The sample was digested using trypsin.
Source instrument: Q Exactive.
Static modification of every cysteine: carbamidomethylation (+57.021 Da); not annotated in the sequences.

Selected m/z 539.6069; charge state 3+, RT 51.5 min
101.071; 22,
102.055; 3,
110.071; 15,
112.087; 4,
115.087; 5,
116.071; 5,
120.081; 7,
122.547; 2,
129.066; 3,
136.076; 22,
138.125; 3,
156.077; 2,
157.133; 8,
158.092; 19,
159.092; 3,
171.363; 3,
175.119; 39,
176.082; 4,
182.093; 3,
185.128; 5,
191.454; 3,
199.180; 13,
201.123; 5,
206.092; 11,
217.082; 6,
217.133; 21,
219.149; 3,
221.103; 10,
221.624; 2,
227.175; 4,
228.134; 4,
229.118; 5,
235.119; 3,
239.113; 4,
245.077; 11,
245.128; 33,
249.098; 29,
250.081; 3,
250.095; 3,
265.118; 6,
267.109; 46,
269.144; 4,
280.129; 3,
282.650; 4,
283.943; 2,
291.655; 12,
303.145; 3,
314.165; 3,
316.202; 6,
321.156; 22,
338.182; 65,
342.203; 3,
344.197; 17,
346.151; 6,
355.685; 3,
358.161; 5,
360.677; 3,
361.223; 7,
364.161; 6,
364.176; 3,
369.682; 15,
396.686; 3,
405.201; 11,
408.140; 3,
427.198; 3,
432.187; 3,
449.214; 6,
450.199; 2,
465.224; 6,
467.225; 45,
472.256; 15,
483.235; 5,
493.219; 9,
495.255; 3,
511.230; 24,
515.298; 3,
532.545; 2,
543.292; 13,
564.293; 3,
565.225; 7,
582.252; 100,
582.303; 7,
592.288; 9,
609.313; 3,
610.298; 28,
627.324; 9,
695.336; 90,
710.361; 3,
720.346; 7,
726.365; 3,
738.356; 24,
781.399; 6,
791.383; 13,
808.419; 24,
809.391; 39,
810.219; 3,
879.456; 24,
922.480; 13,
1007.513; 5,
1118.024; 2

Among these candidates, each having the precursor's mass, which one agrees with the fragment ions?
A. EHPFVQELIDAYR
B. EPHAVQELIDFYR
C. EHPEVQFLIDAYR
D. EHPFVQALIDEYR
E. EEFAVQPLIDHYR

EHPFVQALIDEYR, listed as D.

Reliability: 99%
Fragment assignments: 582.252 -> y4, 695.336 -> y5, 338.182 -> y2, 267.109 -> b2, 467.225 -> y3, 175.119 -> y1, 809.391 -> b7, 245.128 -> internal PF, 249.098 -> b2-H2O, 610.298 -> b5, 511.230 -> b4, 879.456 -> y7, 738.356 -> b6, 808.419 -> y6, 101.071 -> immonium Q, 136.076 -> immonium Y, 321.156 -> y2-NH3, 217.133 -> internal PF-CO, 158.092 -> y1-NH3, 344.197 -> internal PFV, 110.071 -> immonium H, 369.682 -> b6++, 472.256 -> internal PFVQ, 922.480 -> b8, 199.180 -> internal LI-CO, 543.292 -> internal PFVQA, 791.383 -> b7-H2O, 405.201 -> b7++, 245.077 -> internal DE, 592.288 -> b5-H2O, 493.219 -> b4-H2O, 627.324 -> y10++, 157.133 -> internal AL-CO, 720.346 -> b6-H2O, 582.303 -> a5, 120.081 -> immonium F, 565.225 -> y4-NH3, 364.161 -> b3, 449.214 -> y3-H2O, 781.399 -> a7, 217.082 -> internal DE-CO, 346.151 -> b3-H2O, 185.128 -> internal AL, 229.118 -> internal ID, 358.161 -> internal IDE, 1007.513 -> y8, 483.235 -> a4, 201.123 -> internal ID-CO, 228.134 -> internal VQ, 227.175 -> internal LI, 112.087 -> immonium R-NH3, 239.113 -> a2, 495.255 -> y8-H2O++, 360.677 -> b6-H2O++, 408.140 -> internal DEY, 710.361 -> a6, 342.203 -> internal LID, 102.055 -> a1, 235.119 -> internal HP, 396.686 -> b7-NH3++, 450.199 -> y3-NH3